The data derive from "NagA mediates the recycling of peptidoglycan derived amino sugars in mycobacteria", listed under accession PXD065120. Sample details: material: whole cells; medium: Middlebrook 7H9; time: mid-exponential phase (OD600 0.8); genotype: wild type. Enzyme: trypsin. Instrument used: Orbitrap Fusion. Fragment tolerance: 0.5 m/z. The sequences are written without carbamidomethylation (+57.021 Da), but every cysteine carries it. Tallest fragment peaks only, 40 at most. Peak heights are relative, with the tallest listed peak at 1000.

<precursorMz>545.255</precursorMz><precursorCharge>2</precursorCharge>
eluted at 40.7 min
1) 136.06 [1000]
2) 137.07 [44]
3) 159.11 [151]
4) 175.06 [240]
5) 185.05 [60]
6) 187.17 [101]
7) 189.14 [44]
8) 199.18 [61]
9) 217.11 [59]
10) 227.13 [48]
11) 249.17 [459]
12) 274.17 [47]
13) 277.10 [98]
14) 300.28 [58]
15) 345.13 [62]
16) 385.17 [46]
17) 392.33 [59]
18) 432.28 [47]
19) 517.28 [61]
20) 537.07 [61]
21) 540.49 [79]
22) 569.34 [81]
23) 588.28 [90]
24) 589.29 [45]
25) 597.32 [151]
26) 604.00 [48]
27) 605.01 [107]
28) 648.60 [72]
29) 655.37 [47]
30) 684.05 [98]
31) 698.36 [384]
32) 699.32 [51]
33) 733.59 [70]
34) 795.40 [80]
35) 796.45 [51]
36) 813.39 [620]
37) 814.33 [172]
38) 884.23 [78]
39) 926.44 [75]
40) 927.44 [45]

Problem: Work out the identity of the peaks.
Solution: 175.06 -> y1 +R, 597.32 -> y5, 698.36 -> y6 +T, 813.39 -> y7 +D, 926.44 -> y8 +L, 277.10 -> b2 +YL, 392.33 -> b3 +D, 795.40 -> y7-H2O, 249.17 -> a2, 699.32 -> y6 isotope, 814.33 -> y7 isotope, 927.44 -> y8 isotope

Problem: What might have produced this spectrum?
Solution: YLDTGAMYR
Confidence: 0.99
Other contenders: nothing close